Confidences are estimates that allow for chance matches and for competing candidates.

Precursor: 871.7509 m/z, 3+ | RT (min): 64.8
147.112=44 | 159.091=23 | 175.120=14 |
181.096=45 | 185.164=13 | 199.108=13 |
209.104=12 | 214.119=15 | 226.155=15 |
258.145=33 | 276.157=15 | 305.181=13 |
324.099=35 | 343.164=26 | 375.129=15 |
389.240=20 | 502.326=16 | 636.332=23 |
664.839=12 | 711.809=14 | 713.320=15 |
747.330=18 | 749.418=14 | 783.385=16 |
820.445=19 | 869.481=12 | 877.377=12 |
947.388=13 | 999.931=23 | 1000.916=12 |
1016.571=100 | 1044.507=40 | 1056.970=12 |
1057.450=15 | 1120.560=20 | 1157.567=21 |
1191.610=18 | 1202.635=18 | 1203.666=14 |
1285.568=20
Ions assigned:
147.112 y1
276.157 y2
389.240 y3
502.326 y4
1120.560 y9
1191.610 y10
664.839 y11^2
226.155 b2
713.320 b6
1285.568 b11
711.809 b12^2
747.330 b13^2
877.377 b15^2
999.931 b17^2
258.145 y2-H2O
1056.970 y18-H2O^2
159.091 immonium W
Top hit: KPEQDDWESGLHAMEC[Propionamide]ALLLEK - 70%
Precursor neutral mass: 2612.231 Da

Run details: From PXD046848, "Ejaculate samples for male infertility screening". Sampled organism(s): Homo sapiens. Conditions of this sample: material: spermatozoa; clinical group: healthy normozoospermic fertile. Proteins were cut into peptides with trypsin. Instrument | Q Exactive HF.